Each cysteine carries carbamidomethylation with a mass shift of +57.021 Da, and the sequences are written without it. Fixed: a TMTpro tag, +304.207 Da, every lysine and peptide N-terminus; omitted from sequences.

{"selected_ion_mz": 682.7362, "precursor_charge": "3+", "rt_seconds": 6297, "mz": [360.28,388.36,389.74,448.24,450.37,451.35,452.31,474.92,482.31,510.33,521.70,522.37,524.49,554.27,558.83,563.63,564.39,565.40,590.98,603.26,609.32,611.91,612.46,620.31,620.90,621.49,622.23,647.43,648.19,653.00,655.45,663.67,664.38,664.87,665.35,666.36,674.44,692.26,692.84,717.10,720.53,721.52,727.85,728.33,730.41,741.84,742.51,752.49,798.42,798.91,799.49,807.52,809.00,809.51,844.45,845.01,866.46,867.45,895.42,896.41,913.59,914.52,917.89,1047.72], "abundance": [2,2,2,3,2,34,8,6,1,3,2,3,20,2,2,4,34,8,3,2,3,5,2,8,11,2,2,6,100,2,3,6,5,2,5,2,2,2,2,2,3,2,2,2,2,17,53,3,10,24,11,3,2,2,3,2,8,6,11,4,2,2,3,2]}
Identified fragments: 451.35 (y1 +K), 564.39 (y2 +L), 720.53 (y4 +GV), 807.52 (y5 +S), 590.98 (y8 2+ +PYL), 866.46 (b4), 620.31 (b7 2+ +PYL), 741.84 (b10 2+ +SGV), 798.91 (b11 2+ +L), 565.40 (y2 13C), 721.52 (y4 13C)
Sequence: FEVWPYLSGVLK
Probability: 99%
Modified residues: only the fixed ones
Formula: C88[13C]14H154N16[15N]4O23
Calculated mass: 2045.1847 Da
Matched intensity: 29%
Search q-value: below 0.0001
Measured neutral mass: 2045.187 Da

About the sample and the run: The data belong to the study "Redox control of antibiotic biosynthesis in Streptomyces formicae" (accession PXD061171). The sample was prepared from Streptomyces formicae. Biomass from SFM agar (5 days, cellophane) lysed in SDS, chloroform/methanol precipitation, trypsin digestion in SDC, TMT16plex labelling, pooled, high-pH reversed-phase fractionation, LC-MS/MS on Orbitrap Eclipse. Proteins were digested with trypsin. Instrument used: Orbitrap Eclipse. Fragmentation used: CID. Expect fragment mass errors of up to 0.5 m/z.